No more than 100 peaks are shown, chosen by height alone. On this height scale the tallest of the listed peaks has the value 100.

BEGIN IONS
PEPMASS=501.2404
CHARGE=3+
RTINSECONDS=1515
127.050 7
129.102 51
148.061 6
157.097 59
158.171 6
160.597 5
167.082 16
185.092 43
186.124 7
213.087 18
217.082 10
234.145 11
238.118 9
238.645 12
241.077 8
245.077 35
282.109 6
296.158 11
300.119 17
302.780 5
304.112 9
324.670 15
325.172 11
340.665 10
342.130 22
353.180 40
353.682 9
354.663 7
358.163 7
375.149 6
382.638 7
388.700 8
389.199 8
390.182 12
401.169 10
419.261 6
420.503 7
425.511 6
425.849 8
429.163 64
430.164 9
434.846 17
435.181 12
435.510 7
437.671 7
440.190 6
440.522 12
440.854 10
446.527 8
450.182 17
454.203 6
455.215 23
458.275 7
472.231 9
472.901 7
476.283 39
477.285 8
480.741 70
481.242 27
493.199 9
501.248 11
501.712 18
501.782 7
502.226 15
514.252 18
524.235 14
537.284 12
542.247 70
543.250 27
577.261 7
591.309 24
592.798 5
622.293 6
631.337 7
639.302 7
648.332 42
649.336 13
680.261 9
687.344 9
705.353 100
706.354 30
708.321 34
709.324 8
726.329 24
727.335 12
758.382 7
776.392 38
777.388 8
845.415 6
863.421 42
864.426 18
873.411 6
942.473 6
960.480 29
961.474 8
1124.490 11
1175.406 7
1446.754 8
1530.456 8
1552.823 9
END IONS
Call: SPDELPSAGGDGGKSK
Posterior probability: 85%
Other contenders: PSDELPSAGGDGGKSK 15%
These differ by one swap of neighbours.
Elemental formula: C61H100N18O26
Matched intensity: 77%
Backbone bonds with an ion: 12 of 15
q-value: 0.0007
Protein: Protein diaphanous homolog 1 (DIAPH1, O60610)
Neutral mass: 1500.699 Da
Residues whose order the peaks leave open: S1-P2, G13-K14, S15-K16
Peaks accounted for under the best match: y1-H2O (129.102) | a2 (157.097) | b2-H2O (167.082) | b2 (185.092) | internal GK (186.124) | internal PD (213.087) | internal DE-CO (217.082) | y2 (234.145) | y5++ (238.645) | internal DE (245.077) | b3-H2O (282.109) | y6++ (296.158) | b3 (300.119) | y7++ (324.670) | y7++ iso1 (325.172) | internal PDE (342.130) | y8++ (353.180) | y8++ iso1 (353.682) | internal DEL (358.163) | y9++ (388.700) | y9++ iso1 (389.199) | a4 (401.169) | y4 (419.261) | b4 (429.163) | b4 iso1 (430.164) | internal PDEL (455.215) | y5-H2O (458.275) | y11-NH3++ (472.231) | y5 (476.283) | y5 iso1 (477.285) | y11++ (480.741) | y11++ iso1 (481.242) | a5 (514.252) | b5-H2O (524.235) | y12++ (537.284) | b5 (542.247) | b5 iso1 (543.250) | y6 (591.309) | y13-H2O++ (592.798) | b6 (639.302) | y7 (648.332) | y7 iso1 (649.336) | y8-H2O (687.344) | y8 (705.353) | y8 iso1 (706.354) | b7-H2O (708.321) | b7-H2O iso1 (709.324) | b7 (726.329) | b7 iso1 (727.335) | y9-H2O (758.382) | y9 (776.392) | y10-H2O (845.415) | y10 (863.421) | y10 iso1 (864.426) | y11-H2O (942.473) | y11 (960.480)

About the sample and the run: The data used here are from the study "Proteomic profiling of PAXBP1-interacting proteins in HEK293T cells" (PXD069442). Sample source (organism): Homo sapiens. Sample conditions: strain: HEK293T; material: cells; extract: in-gel tryptic digest of gel slices. Digested with trypsin. Recorded with HCD fragmentation (instrument: Orbitrap Fusion).